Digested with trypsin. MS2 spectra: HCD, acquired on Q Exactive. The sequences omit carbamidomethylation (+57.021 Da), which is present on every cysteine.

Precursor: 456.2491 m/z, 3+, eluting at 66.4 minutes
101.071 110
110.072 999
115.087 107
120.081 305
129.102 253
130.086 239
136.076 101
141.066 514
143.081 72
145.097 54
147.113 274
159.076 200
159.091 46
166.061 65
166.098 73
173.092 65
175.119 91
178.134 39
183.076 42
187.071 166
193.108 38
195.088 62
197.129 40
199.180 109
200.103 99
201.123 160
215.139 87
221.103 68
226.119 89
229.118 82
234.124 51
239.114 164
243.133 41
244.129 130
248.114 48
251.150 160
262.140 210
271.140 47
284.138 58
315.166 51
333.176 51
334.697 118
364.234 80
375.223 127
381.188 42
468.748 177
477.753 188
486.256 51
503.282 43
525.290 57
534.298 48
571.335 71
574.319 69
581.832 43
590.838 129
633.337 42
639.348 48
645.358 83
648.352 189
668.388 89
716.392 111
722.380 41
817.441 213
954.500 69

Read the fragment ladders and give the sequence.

At charge 3+, a precursor m/z of 456.2491 gives a neutral mass of 1365.725 Da.

The y series goes from the C-terminus, and its starting value is water plus a proton (19.018):
y1 147.113: +128.095 = K
y2 262.140: +115.027 = D
y3 375.223: +113.083 = L/I
y4 503.282: +128.059 = Q
y5 574.319: +71.037 = A
y6 645.358: +71.039 = A
y7 716.392: +71.034 = A
y8 817.441: +101.049 = T
y9 954.500: +137.059 = H
Last y ion to MH+: 412.23 = a gap, left open

b series read N-terminus first; origin at a proton (1.007):
b(n) 187.071: +186.064 = perhaps W, or A + D, or E + G (order unknown)
b(n) 722.380: +535.309 = a gap, left open

b 187.071 plus y 954.500 differs from the neutral mass plus two protons by 226.17 = a gap consistent with L/I + L/I

The steps fix {186.064}{226.17}HTAAAQLDK, where a mass stands for residues that they leave open. Each L may be isoleucine.

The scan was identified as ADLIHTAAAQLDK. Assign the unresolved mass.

186.064: AD, 186.064 by calculation
226.17: LI, 226.168 by calculation
Whole peptide: calculated 1365.725 Da, measured 1365.725.

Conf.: almost certain
Ions assigned:
110.072,Imm-H
147.113,y1
129.102,y1-H2O
130.086,y1-NH3
817.441,y8
262.140,y2
159.076,a2
648.352,y12²⁺
477.753,y9²⁺
468.748,y9-H2O²⁺
187.071,b2
239.114,internal HT
201.123,internal DL-CO
251.150,internal IH
244.129,y2-H2O
590.838,y11²⁺
375.223,y3
716.392,y7
101.071,Imm-Q
115.087,internal AA-CO
200.103,internal AQ
645.358,y6
229.118,internal DL
364.234,internal LIH
143.081,internal AA
954.500,y9
574.319,y5
221.103,internal HT-H2O
173.092,internal TA
525.290,y10-H2O²⁺
145.097,internal TA-CO
315.166,internal TAAA
486.256,y4-NH3
534.298,y10²⁺
639.348,y12-H2O²⁺
271.140,internal AAQ
581.832,y11-H2O²⁺
503.282,y4
381.188,internal HTAA
633.337,b6-H2O
722.380,b7